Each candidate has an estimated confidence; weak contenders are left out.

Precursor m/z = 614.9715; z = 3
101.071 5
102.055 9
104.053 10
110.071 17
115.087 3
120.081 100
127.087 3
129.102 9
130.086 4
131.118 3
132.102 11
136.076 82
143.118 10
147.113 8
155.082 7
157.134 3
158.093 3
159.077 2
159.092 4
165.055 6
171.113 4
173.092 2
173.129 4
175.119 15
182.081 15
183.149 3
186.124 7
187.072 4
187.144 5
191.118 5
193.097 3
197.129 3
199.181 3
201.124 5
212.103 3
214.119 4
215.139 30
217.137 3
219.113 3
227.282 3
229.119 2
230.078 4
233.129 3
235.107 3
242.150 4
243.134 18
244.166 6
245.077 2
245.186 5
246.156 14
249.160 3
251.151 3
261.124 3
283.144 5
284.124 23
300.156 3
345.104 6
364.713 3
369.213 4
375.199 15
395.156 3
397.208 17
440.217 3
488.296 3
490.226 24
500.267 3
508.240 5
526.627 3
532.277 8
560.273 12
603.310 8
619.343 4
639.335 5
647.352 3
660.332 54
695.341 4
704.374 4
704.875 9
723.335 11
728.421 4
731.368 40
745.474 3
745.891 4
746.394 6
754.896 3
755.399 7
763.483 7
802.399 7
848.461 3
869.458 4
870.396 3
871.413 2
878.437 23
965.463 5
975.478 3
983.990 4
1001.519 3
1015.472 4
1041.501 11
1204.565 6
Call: LEPGELYYFAGIDEAR
ID confidence: 0.99
Theoretical neutral mass: 1841.8836 Da; Matched intensity: 68%; Bond coverage: 12 of 15; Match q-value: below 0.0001
Annotation:
- 175.119: y_1+
- 246.156: y_2+
- 375.199: y_3+
- 490.226: y_4+
- 603.310: y_5+
- 660.332: y_6+
- 731.368: y_7+
- 878.437: y_8+
- 1041.501: y_9+
- 1204.565: y_10+
- 243.134: b_2+
- 397.208: b_4+
- 639.335: b_6+
- 802.399: b_7+
- 965.463: b_8+
- 158.093: y_1-NH3+
- 508.240: b_5-H2O+
- 215.139: a_2+
- 369.213: a_4+
- 127.087: int(PG-CO)
- 143.118: int(GI-CO)
- 155.082: int(PG)
- 159.077: int(GE-CO)
- 171.113: int(GI)
- 187.072: int(GE)
- 191.118: int(FA-CO)
- 201.124: int(ID-CO)
- 219.113: int(FA)
- 229.119: int(ID)
- 242.150: int(AGI)
- 245.077: int(DE)
- 284.124: int(EPG)
- 300.156: int(GEL)
- 440.217: int(LYY)
- 560.273: int(PGELY)
- 723.335: int(PGELYY)
- 102.055: immonium E
- 120.081: immonium F
- 136.076: immonium Y

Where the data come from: The digesting enzyme was trypsin. Peptides were fragmented with HCD.